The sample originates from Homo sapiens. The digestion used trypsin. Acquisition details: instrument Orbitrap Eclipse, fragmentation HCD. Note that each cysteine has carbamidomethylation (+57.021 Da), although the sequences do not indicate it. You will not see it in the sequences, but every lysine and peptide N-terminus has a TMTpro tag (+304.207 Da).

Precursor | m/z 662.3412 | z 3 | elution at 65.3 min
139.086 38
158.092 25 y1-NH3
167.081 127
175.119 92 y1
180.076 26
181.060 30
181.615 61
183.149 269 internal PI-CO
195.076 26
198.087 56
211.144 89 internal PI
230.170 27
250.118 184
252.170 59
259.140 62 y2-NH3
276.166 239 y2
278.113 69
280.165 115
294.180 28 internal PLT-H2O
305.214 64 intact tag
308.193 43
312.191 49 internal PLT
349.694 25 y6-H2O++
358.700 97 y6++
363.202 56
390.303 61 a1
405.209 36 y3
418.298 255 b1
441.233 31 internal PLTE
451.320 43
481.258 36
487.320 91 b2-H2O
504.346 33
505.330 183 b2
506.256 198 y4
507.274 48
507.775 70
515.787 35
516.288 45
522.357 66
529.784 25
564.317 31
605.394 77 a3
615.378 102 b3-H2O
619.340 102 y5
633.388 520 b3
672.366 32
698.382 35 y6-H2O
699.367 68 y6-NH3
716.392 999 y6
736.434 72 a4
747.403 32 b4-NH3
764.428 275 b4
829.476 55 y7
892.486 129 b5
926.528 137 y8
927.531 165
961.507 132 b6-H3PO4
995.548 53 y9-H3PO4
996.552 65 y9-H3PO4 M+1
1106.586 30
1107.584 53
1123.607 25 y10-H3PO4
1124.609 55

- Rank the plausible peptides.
  * LSQMQS[Phospho]PIPLTETR (prob. 0.99)

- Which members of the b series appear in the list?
  b1, b2, b3, b4 and b5.

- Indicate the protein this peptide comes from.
  Cytoplasmic tRNA 2-thiolation protein 2 (CTU2, Q2VPK5), residues 414 to 427.